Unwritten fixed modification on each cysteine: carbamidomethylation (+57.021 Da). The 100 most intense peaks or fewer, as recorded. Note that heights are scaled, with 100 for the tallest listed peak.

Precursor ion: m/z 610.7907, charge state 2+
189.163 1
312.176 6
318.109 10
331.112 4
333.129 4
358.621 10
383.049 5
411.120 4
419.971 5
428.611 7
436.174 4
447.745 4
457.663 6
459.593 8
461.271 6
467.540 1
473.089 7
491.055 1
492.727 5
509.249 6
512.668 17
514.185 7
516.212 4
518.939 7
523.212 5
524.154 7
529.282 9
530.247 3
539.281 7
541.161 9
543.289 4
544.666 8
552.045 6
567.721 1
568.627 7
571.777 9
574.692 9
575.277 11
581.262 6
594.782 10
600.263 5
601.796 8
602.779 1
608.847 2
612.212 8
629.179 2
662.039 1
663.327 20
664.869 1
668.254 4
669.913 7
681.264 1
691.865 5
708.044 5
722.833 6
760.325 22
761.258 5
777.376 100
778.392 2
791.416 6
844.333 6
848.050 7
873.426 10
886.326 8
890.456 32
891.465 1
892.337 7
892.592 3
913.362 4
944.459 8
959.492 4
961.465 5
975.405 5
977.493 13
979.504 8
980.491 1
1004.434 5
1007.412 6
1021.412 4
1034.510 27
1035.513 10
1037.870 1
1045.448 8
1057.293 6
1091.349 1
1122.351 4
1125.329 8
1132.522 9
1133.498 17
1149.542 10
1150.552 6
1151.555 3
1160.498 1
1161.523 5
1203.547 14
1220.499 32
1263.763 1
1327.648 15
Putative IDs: {"ADGSLNSDTNVK": "99%"}
PTMs: none | Elemental formula: C48H81N15O22 | Precursor mass error: -1.0 ppm | Cleavages seen: 8 of 11 | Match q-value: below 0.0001 | Protein match: Iron complex outermembrane recepter protein (SAMN05444388_10520, A0A1M5NI94) | Species: Flavobacterium johnsoniae
Fragment annotation: 461.271 [y4]; 663.327 [y6]; 777.376 [y7]; 890.456 [y8]; 977.493 [y9]; 1034.510 [y10]; 1149.542 [y11]; 575.277 [y11^2]; 760.325 [b8]; 975.405 [b10]; 873.426 [y8-NH3]; 959.492 [y9-H2O]; 509.249 [y10-NH3^2]; 1132.522 [y11-NH3]; 844.333 [b9-NH3]; 601.796 [p-H2O^2]; 891.465 [y8+i]; 1035.513 [y10+i]; 1150.552 [y11+i]; 1151.555 [y11+2i]

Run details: The sample is from Flavobacterium johnsoniae. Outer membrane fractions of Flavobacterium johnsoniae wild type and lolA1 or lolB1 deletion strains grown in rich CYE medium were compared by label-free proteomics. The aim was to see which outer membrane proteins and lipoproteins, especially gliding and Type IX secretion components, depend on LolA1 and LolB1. The enzyme used for digestion was trypsin. Instrument | timsTOF Pro.